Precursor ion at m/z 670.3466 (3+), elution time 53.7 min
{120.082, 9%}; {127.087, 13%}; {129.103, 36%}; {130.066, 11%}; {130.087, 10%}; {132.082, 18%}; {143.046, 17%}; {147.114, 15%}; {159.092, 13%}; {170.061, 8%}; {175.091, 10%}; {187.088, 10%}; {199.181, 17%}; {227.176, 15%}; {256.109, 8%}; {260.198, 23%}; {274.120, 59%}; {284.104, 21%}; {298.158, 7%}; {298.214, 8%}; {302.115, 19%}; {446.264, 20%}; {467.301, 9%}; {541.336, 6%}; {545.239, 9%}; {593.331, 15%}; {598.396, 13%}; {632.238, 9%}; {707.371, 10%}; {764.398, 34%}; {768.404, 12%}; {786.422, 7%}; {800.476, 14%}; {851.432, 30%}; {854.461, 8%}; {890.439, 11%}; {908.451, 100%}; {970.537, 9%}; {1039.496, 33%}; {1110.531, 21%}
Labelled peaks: y1 (147.114), y2 (260.198), y4 (446.264), y5 (593.331), y6 (707.371), y7 (764.398), y8 (851.432), y9 (908.451), y10 (1039.496), y11 (1110.531), y16(2+) (854.461), b2 (302.115), b4 (545.239), b6 (786.422), b8 (970.537), y1-H2O (129.103), y1-NH3 (130.087), y9-H2O (890.439), b2-H2O (284.104), b6-H2O (768.404), a2 (274.120), int. LL-CO (199.181), int. LL (227.176), int. LLA (298.214), Imm-F (120.082), Imm-W (159.092)
Ranked matches:
#1 DWKDKLLAMGSGNFGEIK (99%)
Precursor error: +4.6 ppm | Explained intensity: 78% | Bonds covered: 13 of 17 | Taxon: Homo sapiens | Measured neutral mass: 2008.018 Da

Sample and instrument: This sample is of Homo sapiens origin. Enzymatic digestion was performed using trypsin. Dissociation method: HCD.